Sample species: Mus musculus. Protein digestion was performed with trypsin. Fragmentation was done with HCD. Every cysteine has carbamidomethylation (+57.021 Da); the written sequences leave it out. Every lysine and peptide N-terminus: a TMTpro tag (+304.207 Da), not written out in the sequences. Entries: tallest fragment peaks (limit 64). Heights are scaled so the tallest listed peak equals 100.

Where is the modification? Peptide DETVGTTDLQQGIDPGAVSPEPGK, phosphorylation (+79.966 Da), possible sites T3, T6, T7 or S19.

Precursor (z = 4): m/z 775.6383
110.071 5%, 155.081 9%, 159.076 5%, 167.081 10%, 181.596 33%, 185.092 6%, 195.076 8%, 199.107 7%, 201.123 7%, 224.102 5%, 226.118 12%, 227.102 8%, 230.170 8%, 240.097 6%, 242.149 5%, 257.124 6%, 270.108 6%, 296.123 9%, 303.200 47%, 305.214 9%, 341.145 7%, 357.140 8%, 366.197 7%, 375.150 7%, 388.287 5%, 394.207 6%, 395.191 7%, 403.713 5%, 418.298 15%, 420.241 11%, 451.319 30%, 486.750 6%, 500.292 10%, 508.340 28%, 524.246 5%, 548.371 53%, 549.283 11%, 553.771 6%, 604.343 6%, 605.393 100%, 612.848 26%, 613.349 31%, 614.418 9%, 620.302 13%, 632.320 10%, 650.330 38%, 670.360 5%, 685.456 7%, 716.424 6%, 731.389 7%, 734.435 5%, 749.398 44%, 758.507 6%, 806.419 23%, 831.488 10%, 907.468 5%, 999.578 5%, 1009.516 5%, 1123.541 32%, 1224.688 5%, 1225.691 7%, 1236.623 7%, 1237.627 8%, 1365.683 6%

S19, not T7, is consistent with b8 at 1123.541 and b9 at 1236.623. Fits S19, not T6: b6 at 907.468, b8 at 1123.541 and b9 at 1236.623. b3 at 650.330, b4 at 749.398 and b8 at 1123.541: consistent with S19, not with T3. The modification is located at S19, i.e. DETVGTTDLQQGIDPGAVS[+79.9663]PEPGK.

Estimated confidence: near certain, 99%
Fragment assignments:
155.08 internal-PG
159.08 internal-GT
199.11 internal-PE-CO
201.12 internal-TV
226.12 internal-PGA
227.10 internal-PE
242.15 internal-LQ
257.12 internal-QQ
270.11 internal-DPG
303.20 y3^2
305.21 cleaved tag
341.15 internal-DPGA
375.15 internal-GTTD
420.24 b1
451.32 y1
500.29 y7-H3PO4^2
508.34 y2
549.28 b2
605.39 y3
612.85 y10-H3PO4^2
613.35 y10-H3PO4^2 iso1
632.32 b3-H2O
650.33 b3
670.36 y11-H3PO4^2
716.42 y4-H2O
731.39 b4-H2O
734.44 y4
749.40 b4
806.42 b5
831.49 y5
907.47 b6
999.58 y7-H3PO4
1123.54 b8
1224.69 y10-H3PO4
1225.69 y10-H3PO4 iso1
1236.62 b9
1237.63 b9 iso1